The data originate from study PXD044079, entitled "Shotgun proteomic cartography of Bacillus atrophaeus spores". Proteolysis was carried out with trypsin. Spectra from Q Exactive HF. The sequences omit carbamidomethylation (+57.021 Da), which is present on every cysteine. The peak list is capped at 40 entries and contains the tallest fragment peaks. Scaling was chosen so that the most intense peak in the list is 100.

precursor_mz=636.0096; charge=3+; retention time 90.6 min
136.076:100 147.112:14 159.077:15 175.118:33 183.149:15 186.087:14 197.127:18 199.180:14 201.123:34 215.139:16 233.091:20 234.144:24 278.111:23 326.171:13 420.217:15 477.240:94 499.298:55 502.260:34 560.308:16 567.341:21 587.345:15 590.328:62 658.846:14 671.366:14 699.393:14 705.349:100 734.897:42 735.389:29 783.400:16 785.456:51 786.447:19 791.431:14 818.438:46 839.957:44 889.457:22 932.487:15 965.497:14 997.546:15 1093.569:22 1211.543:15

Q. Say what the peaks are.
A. {"159.077": "AS internal", "175.118": "y1", "197.127": "PV internal", "326.171": "PVE internal", "420.217": "y4", "477.240": "y5", "567.341": "b5", "590.328": "y6", "658.846": "b11^2+", "705.349": "y7", "734.897": "b13-18^2+", "735.389": "b13-17^2+", "818.438": "y8", "889.457": "y16^2+", "965.497": "y9"}

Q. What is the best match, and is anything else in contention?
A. KPVEIKDMFIDIGASSR (0.99)

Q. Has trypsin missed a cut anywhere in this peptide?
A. The enzyme failed to cut after K6, giving a count of 1.

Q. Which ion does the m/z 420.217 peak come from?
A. The m/z 420.217 peak is y4, meaning the last 4 residues (ASSR), charge 1+.

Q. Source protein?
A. YsdC (BATR1942_12190, A0ABN3ZCD1), residues 131 to 147.

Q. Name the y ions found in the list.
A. y1, y4, y5, y6, y7, y8, y9 and y16.